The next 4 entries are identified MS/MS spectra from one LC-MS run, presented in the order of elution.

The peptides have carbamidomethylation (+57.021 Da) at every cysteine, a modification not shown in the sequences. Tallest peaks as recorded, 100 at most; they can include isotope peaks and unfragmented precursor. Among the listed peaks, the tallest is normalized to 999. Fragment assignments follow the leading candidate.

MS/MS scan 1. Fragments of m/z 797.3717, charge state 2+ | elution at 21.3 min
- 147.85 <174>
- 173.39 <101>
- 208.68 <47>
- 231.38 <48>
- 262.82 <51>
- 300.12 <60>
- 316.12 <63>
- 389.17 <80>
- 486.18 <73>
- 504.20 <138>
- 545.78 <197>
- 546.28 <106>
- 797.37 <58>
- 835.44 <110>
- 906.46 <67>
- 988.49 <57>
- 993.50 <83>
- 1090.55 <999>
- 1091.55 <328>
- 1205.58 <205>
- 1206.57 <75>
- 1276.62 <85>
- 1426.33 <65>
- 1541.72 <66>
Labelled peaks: 300.12 is b(3)-H2O, 316.12 is int EAD, 389.17 is b(4), 486.18 is b(5)-H2O, 504.20 is b(5), 545.78 is y(11)++, 546.28 is y(11)++ 13C, 797.37 is prec++, 835.44 is y(8), 906.46 is y(9), 993.50 is y(10), 1090.55 is y(11), 1091.55 is y(11) 13C, 1205.58 is y(12), 1276.62 is y(13)
Best hit: STEADPSATTSNISGR (confidence 90%)

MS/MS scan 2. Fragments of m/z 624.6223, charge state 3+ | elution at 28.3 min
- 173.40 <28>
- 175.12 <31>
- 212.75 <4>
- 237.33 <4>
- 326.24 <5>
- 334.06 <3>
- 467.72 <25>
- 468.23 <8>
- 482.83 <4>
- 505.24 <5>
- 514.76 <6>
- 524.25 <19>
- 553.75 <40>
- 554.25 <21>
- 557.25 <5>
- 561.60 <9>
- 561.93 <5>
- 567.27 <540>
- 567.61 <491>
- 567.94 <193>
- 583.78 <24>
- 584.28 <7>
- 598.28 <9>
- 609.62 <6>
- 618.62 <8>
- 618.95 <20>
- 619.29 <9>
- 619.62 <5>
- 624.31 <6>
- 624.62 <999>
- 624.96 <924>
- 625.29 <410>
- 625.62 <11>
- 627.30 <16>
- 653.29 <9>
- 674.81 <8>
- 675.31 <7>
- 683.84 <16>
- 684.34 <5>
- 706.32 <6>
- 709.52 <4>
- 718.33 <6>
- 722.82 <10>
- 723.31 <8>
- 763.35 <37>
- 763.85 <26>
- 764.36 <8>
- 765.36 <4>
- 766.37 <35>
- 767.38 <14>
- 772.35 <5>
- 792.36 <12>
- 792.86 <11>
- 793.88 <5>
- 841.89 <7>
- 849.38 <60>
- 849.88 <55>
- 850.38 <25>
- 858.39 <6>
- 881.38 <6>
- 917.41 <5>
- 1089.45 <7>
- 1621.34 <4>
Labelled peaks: 175.12 is y(1), 524.25 is y(4), 553.75 is b(9)++, 554.25 is b(9)++ 13C, 567.27 is y(13)+++, 567.61 is y(13)+++ 13C, 567.94 is y(13)+++ 13C2, 583.78 is y(9)++, 584.28 is y(9)++ 13C, 618.62 is prec-H2O+++, 618.95 is prec-NH3+++, 619.29 is prec-NH3+++ 13C, 619.62 is prec-NH3+++ 13C2, 624.62 is prec+++, 624.96 is prec+++ 13C, 625.29 is prec+++ 13C2, 625.62 is prec+++ 13C3, 653.29 is y(5), 674.81 is b(11)++, 675.31 is b(11)++ 13C, 706.32 is b(6), 718.33 is b(12)++, 722.82 is y(11)++, 766.37 is y(6), 767.38 is y(6) 13C, 792.36 is y(12)-NH3++, 792.86 is y(12)-NH3++ 13C, 841.89 is y(13)-NH3++, 849.38 is b(14)++, 849.88 is b(14)++ 13C, 850.38 is b(14)++ 13C2, 1089.45 is b(9)-NH3
Best hit: GDVRYDREDLESFDR (confidence 99%)

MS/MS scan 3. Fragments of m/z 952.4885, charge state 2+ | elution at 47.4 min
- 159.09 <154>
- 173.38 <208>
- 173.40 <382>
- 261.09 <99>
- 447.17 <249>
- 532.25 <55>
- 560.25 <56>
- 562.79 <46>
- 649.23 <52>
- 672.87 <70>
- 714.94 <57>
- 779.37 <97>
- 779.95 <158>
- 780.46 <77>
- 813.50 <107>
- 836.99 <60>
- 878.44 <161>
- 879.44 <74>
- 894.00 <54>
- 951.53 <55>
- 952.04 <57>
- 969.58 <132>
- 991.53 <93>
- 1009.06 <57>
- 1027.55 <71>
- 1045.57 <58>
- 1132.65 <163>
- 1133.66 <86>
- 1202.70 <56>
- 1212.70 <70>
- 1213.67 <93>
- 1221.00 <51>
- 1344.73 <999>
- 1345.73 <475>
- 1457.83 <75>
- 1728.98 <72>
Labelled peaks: 159.09 is Imm-W, 261.09 is b(2), 447.17 is b(3), 560.25 is b(4), 672.87 is y(13)++, 813.50 is y(8), 878.44 is y(16)-NH3++, 969.58 is y(10), 1132.65 is y(11), 1133.66 is y(11) 13C, 1344.73 is y(13), 1345.73 is y(13) 13C, 1457.83 is y(14)
Best hit: MEWLPDYGVGLVALANR (confidence 90%)

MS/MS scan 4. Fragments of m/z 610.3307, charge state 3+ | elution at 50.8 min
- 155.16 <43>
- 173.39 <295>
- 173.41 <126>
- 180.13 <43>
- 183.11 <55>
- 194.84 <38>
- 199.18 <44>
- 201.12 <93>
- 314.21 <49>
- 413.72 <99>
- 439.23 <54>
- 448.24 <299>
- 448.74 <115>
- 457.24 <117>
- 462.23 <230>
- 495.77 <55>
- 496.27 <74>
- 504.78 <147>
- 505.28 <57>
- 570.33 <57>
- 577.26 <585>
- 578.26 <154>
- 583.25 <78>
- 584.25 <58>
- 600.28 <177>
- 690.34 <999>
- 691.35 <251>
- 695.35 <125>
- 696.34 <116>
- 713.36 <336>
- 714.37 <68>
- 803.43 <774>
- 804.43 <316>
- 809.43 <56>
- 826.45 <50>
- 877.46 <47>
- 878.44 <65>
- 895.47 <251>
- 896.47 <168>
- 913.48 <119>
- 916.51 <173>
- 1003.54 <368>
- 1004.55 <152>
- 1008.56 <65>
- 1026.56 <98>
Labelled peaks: 183.11 is int LS-H2O, 201.12 is int LS, 314.21 is int LLS, 462.23 is y(4), 577.26 is y(5), 578.26 is y(5) 13C, 583.25 is b(7)-NH3, 584.25 is b(7)-NH3 13C, 600.28 is b(7), 690.34 is y(6), 691.35 is y(6) 13C, 695.35 is b(8)-H2O, 696.34 is b(8)-NH3, 713.36 is b(8), 714.37 is b(8) 13C, 803.43 is y(7), 804.43 is y(7) 13C, 809.43 is b(9)-NH3, 826.45 is b(9), 895.47 is b(10)-H2O, 896.47 is b(10)-H2O 13C, 913.48 is b(10), 916.51 is y(8), 1003.54 is y(9), 1004.55 is y(9) 13C, 1026.56 is b(11)
Best hit: QQSAGGALLSLILDSAER (confidence 90%)

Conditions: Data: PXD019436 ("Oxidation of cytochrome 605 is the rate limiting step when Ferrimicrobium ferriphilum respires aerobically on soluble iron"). Species sampled: Ferrimicrobium acidiphilum DSM 19497. Sample details: run type: fraction series; strain: DSM 19497; material: cells; fraction: basic reverse phase fraction 03. Digestion was done with trypsin. MS2 spectra: HCD, acquired on Orbitrap Fusion.